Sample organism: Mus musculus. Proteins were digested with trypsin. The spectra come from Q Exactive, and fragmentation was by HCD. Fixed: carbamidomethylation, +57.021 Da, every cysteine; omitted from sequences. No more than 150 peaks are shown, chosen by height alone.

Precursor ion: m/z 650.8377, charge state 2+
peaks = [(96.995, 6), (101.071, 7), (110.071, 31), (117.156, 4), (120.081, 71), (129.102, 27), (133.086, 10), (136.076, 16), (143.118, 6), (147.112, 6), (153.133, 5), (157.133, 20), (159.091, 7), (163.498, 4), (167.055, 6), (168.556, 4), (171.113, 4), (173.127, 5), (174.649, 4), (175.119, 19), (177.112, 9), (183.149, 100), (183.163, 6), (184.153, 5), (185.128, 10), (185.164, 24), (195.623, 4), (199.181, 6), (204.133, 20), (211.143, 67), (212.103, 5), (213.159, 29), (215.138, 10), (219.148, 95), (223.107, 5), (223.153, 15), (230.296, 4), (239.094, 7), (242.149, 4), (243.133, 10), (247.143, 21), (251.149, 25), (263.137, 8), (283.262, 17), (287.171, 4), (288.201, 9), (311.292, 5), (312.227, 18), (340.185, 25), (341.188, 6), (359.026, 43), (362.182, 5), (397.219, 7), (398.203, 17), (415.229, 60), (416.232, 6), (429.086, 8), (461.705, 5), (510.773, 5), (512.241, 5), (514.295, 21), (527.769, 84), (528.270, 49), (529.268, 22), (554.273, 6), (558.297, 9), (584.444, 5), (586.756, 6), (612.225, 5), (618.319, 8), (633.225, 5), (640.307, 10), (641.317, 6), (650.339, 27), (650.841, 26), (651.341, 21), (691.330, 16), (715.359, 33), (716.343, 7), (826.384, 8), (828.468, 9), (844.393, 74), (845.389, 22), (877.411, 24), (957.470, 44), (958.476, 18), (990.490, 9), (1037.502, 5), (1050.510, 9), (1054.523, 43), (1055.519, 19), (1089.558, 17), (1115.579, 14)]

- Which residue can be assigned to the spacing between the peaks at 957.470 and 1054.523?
  The gap equals 97.053 and corresponds to proline (P), which has a residue mass of 97.053.

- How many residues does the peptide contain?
  Number of residues: 11.

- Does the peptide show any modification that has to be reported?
  No reportable modification.

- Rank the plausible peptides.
  FVPLEWNPNGK, 99%

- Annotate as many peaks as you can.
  [(120.081, "imm. F"), (129.102, "y1-H2O"), (147.112, "y1"), (159.091, "imm. W"), (183.149, "int. PL-CO"), (184.153, "int. PL-CO M+1"), (204.133, "y2"), (211.143, "int. PL"), (212.103, "int. NP"), (215.138, "int. LE-CO"), (219.148, "a2"), (243.133, "int. LE"), (247.143, "b2"), (340.185, "int. PLE"), (341.188, "int. PLE M+1"), (397.219, "y4-H2O"), (398.203, "y4-NH3"), (415.229, "y4"), (416.232, "y4 M+1"), (512.241, "y5-NH3"), (527.769, "y9²⁺"), (528.270, "y9²⁺ M+1"), (640.307, "int. PLEWN"), (641.317, "int. PLEWN M+1"), (715.359, "y6"), (826.384, "y7-H2O"), (844.393, "y7"), (957.470, "y8"), (958.476, "y8 M+1"), (1037.502, "y9-NH3"), (1054.523, "y9"), (1055.519, "y9 M+1")]
Probably mixed in: VIVLWTANTER, charge 2, m/z 651.37; its peaks: y1 175.119, b2 213.159, b3 312.227, y6 691.330, y7 877.411, y9 1089.558